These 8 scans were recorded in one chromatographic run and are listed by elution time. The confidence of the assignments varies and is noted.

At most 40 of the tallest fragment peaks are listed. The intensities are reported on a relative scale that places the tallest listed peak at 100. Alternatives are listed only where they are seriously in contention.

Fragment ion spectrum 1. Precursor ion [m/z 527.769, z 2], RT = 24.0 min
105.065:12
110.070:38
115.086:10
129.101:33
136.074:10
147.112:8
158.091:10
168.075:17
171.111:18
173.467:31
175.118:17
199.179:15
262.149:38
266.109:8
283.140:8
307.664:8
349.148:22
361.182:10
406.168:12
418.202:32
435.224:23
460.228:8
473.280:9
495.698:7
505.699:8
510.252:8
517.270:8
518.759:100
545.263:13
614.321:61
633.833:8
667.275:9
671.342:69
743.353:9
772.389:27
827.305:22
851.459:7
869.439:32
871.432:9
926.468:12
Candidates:
#1 QGPTGPVGE(+57.02)R [good]
Mods: carbamidomethylation on E9
Peaks accounted for: y1 = 175.118 | y2 = 361.182 | y3 = 418.202 | y4 = 517.270 | y5 = 614.321 | y5++ = 307.664 | y6 = 671.342 | y7 = 772.389 | y8 = 869.439 | y8++ = 435.224 | y9 = 926.468 | b3 = 283.140 | b2-H2O = 168.075 | b3-NH3 = 266.109 | a2 = 158.091 | parent-H2O++ = 518.759

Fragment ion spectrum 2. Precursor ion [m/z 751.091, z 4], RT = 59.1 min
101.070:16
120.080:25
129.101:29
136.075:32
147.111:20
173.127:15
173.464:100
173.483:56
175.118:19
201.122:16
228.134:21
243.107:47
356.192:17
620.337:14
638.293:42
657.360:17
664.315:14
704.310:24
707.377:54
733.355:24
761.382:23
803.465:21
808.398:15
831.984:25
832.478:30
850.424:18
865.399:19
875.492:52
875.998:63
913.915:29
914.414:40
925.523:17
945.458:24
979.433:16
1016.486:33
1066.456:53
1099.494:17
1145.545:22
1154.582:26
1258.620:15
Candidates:
#1 VQTFHDGQSSSPPGVC(+57.02)HIPMAEPFC(+57.02)SK isolated at M+1 [good]
Mods: carbamidomethylation on C16 and carbamidomethylation on C25
Peaks accounted for: y1 = 147.111 | y5 = 638.293 | y9 = 1066.456 | y15++ = 865.399 | y16++ = 913.915 | b2 = 228.134 | b19++ = 1016.486 | y1-H2O = 129.101 | y20-H2O++ = 1099.494 | b14-H2O++ = 704.310 | PGVC(+57.02)HI internal = 664.315 | Q immonium = 101.070 | F immonium = 120.080 | y16++ iso1 = 914.414

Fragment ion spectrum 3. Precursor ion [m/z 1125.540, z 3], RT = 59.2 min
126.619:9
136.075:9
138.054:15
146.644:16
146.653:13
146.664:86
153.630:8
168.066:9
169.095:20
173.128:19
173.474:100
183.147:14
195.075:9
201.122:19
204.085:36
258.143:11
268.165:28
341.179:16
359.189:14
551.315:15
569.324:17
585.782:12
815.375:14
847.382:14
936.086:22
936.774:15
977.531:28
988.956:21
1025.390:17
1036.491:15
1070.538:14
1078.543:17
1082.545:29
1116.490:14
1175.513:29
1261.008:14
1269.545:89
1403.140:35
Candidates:
#1 TVGTPIPAVPGSTNTGTVPTQEKDSDAMETEDK isolated at M+1 [tentative]
Peaks accounted for: y9 = 1025.390 | y24++ = 1269.545 | y27++ = 1403.140 | b2 = 201.122 | b3 = 258.143 | b4 = 359.189 | b6 = 569.324 | b4-H2O = 341.179 | b6-H2O = 551.315 | a2 = 173.128 | PAV internal = 268.165

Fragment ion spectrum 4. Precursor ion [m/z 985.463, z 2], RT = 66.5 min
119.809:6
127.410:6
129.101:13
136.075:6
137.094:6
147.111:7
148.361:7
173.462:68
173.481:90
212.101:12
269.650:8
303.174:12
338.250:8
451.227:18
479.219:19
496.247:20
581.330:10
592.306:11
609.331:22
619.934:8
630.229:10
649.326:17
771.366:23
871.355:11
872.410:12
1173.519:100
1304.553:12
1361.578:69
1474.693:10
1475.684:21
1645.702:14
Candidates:
#1 (+57.02)-GPLGNIGMP(+15.99)GMTGPQGEAGR [speculative]
Peaks accounted for: y3 = 303.174 | y8 = 771.366 | y9 = 872.410 | y12 = 1173.519 | y13 = 1304.553 | y14 = 1361.578 | b2 = 212.101 | b5 = 496.247 | b6 = 609.331 | b5-NH3 = 479.219 | b6-NH3 = 592.306 | b7-NH3 = 649.326 | a6 = 581.330

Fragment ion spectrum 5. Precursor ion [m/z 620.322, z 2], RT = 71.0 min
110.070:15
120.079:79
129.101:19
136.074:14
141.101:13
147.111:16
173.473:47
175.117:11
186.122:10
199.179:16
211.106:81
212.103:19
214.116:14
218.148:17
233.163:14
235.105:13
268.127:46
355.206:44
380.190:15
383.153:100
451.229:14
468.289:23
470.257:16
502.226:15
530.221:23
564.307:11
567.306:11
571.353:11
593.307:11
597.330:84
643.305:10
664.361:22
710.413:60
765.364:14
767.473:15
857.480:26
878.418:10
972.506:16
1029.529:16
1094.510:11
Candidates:
#1 IN(-17.03)GDFIEIHAK [fair]
Peaks accounted for: y1 = 147.111 | y2 = 218.148 | y3 = 355.206 | y4 = 468.289 | y5 = 597.330 | y6 = 710.413 | y7 = 857.480 | y8 = 972.506 | y9 = 1029.529 | b2 = 211.106 | b3 = 268.127 | b4 = 383.153 | b5 = 530.221 | b6 = 643.305 | y1-H2O = 129.101 | a5 = 502.226 | EIH internal = 380.190 | EIHA internal = 451.229 | H immonium = 110.070 | F immonium = 120.079

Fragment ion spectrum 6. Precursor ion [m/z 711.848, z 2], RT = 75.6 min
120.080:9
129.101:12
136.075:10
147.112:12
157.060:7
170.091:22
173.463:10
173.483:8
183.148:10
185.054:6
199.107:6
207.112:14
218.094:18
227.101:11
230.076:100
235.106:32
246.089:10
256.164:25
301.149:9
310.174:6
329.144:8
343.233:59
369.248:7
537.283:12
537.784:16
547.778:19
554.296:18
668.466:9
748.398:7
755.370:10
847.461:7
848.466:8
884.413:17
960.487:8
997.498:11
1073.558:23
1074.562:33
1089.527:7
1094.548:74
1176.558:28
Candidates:
#1 NN(+0.98)VPLESNPFYK [tentative]
#2 N(+0.98)NVPLESNPFYK [tentative]
Peaks accounted for for the first candidate: y1 = 147.112 | y2 = 310.174 | y4 = 554.296 | y7 = 884.413 | y8 = 997.498 | y9 = 1094.548 | y9++ = 547.778 | b2 = 230.076 | b3 = 329.144 | y1-H2O = 129.101 | a3 = 301.149 | F immonium = 120.080 | Y immonium = 136.075

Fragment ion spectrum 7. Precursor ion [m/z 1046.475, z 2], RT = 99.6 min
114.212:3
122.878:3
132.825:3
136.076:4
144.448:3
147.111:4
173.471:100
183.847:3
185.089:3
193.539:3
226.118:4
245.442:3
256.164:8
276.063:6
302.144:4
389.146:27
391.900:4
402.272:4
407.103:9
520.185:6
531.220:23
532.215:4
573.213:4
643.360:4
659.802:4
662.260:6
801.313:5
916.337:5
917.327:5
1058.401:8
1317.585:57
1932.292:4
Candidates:
#1 (+43.01)-VLC(+57.02)DMIPC(+57.02)GEEEVDAAIK [tentative]
Peaks accounted for: y1 = 147.111 | y4 = 402.272 | y12 = 1317.585 | b2 = 256.164 | b4 = 531.220 | b5 = 662.260 | LC(+57.02)D internal = 389.146 | C(+57.02)DM internal = 407.103 | LC(+57.02)DM internal = 520.185

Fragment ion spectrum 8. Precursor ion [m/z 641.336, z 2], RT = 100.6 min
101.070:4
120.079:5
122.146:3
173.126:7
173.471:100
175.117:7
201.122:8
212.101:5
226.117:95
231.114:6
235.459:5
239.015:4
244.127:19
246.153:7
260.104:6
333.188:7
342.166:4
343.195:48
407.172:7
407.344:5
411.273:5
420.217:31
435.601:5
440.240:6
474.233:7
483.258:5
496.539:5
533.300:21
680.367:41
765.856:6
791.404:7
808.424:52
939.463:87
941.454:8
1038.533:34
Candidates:
#1 (+43.01)-TVVMQFLSSAR [good]
Mods: carbamylation on the N-terminus
Peaks accounted for: y1 = 175.117 | y2 = 246.153 | y3 = 333.188 | y4 = 420.217 | y5 = 533.300 | y6 = 680.367 | y7 = 808.424 | y8 = 939.463 | y9 = 1038.533 | b2 = 244.127 | b3 = 343.195 | b4 = 474.233 | y7-NH3 = 791.404 | b2-H2O = 226.117 | LS-CO internal = 173.126 | LS internal = 201.122 | VM internal = 231.114 | MQ internal = 260.104 | MQF internal = 407.172 | Q immonium = 101.070 | F immonium = 120.079

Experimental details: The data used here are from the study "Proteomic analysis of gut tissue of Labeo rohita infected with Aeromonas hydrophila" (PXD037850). Sample organism: Labeo rohita. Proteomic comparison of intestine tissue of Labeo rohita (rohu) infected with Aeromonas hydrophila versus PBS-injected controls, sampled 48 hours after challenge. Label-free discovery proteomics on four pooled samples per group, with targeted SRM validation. Recorded for this sample: material: intestine tissue; treatment: vehicle (PBS injection); time: 48 hours post infection. The sample was digested using trypsin. Instrument = Orbitrap Fusion; fragmentation = HCD.